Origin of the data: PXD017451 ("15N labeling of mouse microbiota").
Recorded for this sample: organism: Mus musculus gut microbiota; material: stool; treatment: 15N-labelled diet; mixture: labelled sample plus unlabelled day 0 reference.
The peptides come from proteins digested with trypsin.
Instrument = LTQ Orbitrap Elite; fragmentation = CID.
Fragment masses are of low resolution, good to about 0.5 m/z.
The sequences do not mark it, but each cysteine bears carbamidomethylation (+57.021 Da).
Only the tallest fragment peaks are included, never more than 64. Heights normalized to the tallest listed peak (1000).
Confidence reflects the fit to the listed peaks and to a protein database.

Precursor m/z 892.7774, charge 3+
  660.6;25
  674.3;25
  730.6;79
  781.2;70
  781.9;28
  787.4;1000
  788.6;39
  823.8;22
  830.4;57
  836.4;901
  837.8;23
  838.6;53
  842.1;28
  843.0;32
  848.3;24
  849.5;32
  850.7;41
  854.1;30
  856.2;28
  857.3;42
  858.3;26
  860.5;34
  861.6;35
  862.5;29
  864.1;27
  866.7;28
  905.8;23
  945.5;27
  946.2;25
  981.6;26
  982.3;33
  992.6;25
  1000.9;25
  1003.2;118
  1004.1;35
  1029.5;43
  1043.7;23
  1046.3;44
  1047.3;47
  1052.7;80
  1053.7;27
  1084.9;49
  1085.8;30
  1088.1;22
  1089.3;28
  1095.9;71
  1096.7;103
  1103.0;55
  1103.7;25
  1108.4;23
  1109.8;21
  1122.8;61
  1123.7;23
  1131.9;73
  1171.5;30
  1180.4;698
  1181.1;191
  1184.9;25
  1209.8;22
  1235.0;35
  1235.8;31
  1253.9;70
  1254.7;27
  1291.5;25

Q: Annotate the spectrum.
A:
y22+++ or b8	787.4
y23+++	836.4
y22++	1180.4
y18++	1003.2
y11	1209.8

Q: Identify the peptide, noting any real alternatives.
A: GLFPASVDLTTDLHSMGQFIQDGAR (near certain, 98%)